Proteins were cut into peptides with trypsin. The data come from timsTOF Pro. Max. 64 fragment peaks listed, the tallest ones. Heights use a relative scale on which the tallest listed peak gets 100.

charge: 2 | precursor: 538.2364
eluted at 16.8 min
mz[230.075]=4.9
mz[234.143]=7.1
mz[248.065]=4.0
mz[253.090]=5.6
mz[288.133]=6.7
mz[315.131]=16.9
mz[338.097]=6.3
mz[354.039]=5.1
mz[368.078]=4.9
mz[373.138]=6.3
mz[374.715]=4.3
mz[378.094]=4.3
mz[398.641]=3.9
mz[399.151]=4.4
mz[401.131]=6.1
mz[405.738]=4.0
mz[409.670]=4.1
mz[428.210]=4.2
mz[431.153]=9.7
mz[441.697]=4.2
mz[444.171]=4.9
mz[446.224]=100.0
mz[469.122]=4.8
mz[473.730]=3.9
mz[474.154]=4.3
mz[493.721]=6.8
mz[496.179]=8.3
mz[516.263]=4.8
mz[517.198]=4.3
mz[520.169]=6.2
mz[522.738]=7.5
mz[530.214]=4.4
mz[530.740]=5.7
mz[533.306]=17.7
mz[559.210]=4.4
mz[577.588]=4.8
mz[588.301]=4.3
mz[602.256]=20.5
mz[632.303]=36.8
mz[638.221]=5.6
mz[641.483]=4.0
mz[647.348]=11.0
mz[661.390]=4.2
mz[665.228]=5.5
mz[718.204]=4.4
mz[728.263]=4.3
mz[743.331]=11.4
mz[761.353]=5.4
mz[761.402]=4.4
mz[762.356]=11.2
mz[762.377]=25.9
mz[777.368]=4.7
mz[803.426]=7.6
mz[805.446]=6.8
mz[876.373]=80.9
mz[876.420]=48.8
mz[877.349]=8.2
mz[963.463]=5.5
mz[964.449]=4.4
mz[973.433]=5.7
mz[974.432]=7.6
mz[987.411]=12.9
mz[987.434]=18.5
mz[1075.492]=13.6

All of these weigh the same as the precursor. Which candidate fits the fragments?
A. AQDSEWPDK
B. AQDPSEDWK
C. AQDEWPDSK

Option C. Matched ions (b and y): 3 for A, 3 for B and 7 for C.

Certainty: 99%
Peak annotations: 446.224 -> y4, 876.373 -> y7, 632.303 -> y5, 315.131 -> b3, 987.411 -> y8-NH3, 743.331 -> y6-H2O, 431.153 -> int(DEW), 234.143 -> y2, 373.138 -> int(QDE), 761.353 -> y6, 444.171 -> b4, 559.210 -> int(QDEW), 428.210 -> y4-H2O